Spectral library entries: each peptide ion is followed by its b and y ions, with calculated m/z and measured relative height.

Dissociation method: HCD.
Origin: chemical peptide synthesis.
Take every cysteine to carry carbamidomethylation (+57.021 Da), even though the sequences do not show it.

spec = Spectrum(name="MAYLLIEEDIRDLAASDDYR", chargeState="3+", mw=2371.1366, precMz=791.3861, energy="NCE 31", ions=[(175.119,11,"y1"),(203.085,36,"b2"),(338.182,94,"y2"),(366.148,65,"b3"),(453.209,14,"y3"),(479.232,16,"b4"),(568.236,3,"y4"),(591.281,5,"y10++"),(592.316,10,"b5"),(647.823,48,"y11++"),(655.268,6,"y5"),(674.352,2,"b11++"),(705.336,6,"y12++"),(726.305,11,"y6"),(731.866,2,"b12++"),(769.858,18,"y13++"),(797.342,12,"y7"),(834.379,51,"y14++"),(890.921,91,"y15++"),(910.427,7,"y8"),(947.463,100,"y16++"),(1004.005,46,"y17++"),(1025.453,5,"y9"),(1085.537,31,"y18++"),(1121.055,14,"y19++")])

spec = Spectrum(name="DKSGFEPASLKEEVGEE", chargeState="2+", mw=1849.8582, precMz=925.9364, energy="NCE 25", ions=[(148.060,10,"y1"),(244.129,29,"b2"),(277.103,4,"y2"),(331.161,15,"b3"),(334.124,10,"y3"),(388.183,7,"b4"),(433.193,24,"y4"),(535.251,23,"b5"),(562.235,8,"y5"),(580.801,2,"b11++"),(594.293,2,"y11++"),(645.322,4,"b12++"),(664.294,100,"b6"),(691.278,7,"y6"),(709.844,19,"b13++"),(759.378,74,"b14++"),(761.346,3,"b7"),(787.888,17,"b15++"),(804.375,5,"y15++"),(819.373,24,"y7"),(832.384,16,"b8"),(852.410,89,"b16++"),(868.423,38,"y16++"),(919.416,12,"b9"),(932.457,12,"y8"),(1019.489,14,"y9"),(1032.500,18,"b10"),(1090.526,4,"y10"),(1160.595,10,"b11"),(1187.579,97,"y11"),(1289.637,7,"b12"),(1316.622,17,"y12"),(1418.680,15,"b13"),(1463.690,4,"y13"),(1517.748,5,"b14"),(1520.712,7,"y14"),(1574.770,2,"b15"),(1607.744,15,"y15")])

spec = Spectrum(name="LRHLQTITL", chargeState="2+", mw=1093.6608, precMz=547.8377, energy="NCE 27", ions=[(132.102,9,"y1"),(233.150,100,"y2"),(270.192,7,"b2"),(324.701,16,"b5++"),(346.234,4,"y3"),(375.224,90,"b6++"),(407.251,5,"b3"),(431.767,57,"b7++"),(447.281,4,"y4"),(482.290,78,"b8++"),(491.296,2,"y8++"),(520.335,18,"b4"),(575.340,4,"y5"),(648.394,37,"b5"),(749.442,46,"b6"),(825.483,4,"y7"),(862.526,88,"b7"),(963.573,8,"b8"),(981.584,2,"y8")])

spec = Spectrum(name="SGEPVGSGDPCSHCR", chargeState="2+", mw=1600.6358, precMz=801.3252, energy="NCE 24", ions=[(274.103,2,"b3"),(335.150,3,"y2"),(371.156,2,"b4"),(470.225,10,"b5"),(566.717,4,"y10++"),(614.278,4,"b7"),(664.777,100,"y12++"),(729.298,7,"y13++"),(786.326,16,"b9"),(816.324,41,"y6"),(988.372,11,"y8"),(1075.404,8,"y9"),(1132.426,16,"y10"),(1267.501,2,"b13")])

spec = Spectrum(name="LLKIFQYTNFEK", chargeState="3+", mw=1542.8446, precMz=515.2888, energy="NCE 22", ions=[(147.113,4,"y1"),(227.175,18,"b2"),(319.661,7,"y5++"),(355.270,1,"b3"),(372.244,23,"b6++"),(401.193,10,"y6++"),(423.224,4,"y3"),(453.776,6,"b7++"),(465.222,2,"y7++"),(468.354,3,"b4"),(504.300,5,"b8++"),(537.267,16,"y4"),(538.756,3,"y8++"),(615.423,5,"b5"),(638.314,41,"y5"),(659.346,100,"y10++"),(715.888,66,"y11++"),(743.481,18,"b6"),(801.378,51,"y6"),(906.545,4,"b7"),(929.436,2,"y7"),(1076.505,2,"y8"),(1189.589,2,"y9")])

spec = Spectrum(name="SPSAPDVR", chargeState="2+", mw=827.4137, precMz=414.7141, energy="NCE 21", ions=[(175.119,3,"y1"),(185.092,51,"b2"),(243.637,24,"y4++"),(272.124,11,"b3"),(274.187,79,"y2"),(322.672,3,"y6++"),(343.161,27,"b4"),(371.198,81,"y7++"),(486.267,82,"y4"),(555.241,29,"b6"),(557.304,25,"y5"),(644.336,100,"y6"),(741.389,4,"y7")])

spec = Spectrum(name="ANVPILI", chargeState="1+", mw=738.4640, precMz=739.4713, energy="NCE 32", ions=[(186.087,54,"b2"),(245.186,46,"y2"),(285.156,29,"b3"),(382.208,14,"b4"),(455.323,100,"y4"),(495.293,10,"b5"),(554.391,6,"y5"),(608.377,14,"b6")])